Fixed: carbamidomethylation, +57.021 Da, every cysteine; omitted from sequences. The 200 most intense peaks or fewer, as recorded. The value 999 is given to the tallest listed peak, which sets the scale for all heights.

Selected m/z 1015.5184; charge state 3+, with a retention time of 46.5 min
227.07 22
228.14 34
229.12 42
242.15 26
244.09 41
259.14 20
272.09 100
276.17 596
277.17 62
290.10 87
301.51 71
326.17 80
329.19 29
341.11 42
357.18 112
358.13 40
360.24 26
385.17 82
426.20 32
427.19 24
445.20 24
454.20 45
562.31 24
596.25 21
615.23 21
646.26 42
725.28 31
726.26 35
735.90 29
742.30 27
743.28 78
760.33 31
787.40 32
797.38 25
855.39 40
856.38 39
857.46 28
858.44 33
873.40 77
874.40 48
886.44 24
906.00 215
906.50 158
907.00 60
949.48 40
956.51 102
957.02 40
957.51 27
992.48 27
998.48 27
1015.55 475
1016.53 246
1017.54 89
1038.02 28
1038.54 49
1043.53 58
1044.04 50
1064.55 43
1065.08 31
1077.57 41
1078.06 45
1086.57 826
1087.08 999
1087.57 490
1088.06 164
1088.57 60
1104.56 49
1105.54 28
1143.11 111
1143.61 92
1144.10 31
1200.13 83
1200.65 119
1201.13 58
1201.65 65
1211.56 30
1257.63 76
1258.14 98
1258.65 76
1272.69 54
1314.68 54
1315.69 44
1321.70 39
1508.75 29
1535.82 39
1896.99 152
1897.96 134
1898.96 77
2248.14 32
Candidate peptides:
  SDSLQDNLPYTPTAARPIGGGTTAVVADTR (90%)
PTMs: none; Precursor mass error: +4.0 ppm; Matched intensity: 63%; Cleavages seen: 13 of 29
Marked peaks: 1087.08: y22^2+ 13C, 1086.57: y22^2+, 276.17: y2, 1087.57: y22^2+ 13C2, 906.00: y19^2+, 1088.06: y22^2+ 13C3, 906.50: y19^2+ 13C, 357.18: int(LQD), 1143.11: y23^2+, 956.51: y20^2+, 272.09: b3-H2O, 1143.61: y23^2+ 13C, 290.10: b3, 1200.13: y24^2+, 385.17: b4-H2O, 743.28: b7-NH3, 873.40: b8, 1257.63: y25^2+, 277.17: y2 13C, 907.00: y19^2+ 13C2, 1314.68: y14, 1104.56: y12, 874.40: b8 13C, 1315.69: y14 13C, 646.26: b6, 244.09: int(QD), 1077.57: y22-H2O^2+, 855.39: b8-H2O, 358.13: int(QDN), 856.38: b8-NH3, 1321.70: y26^2+, 760.33: b7, 735.90: y15^2+, 857.46: y18^2+, 742.30: b7-H2O, 242.15: int(LQ), 445.20: y4-NH3, 259.14: y2-NH3

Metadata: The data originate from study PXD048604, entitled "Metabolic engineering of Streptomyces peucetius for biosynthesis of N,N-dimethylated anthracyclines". The analysed material came from Streptomyces peucetius subsp. caesius. Protease: trypsin. Mass spectrometer: Q Exactive HF. Fragmentation method: HCD.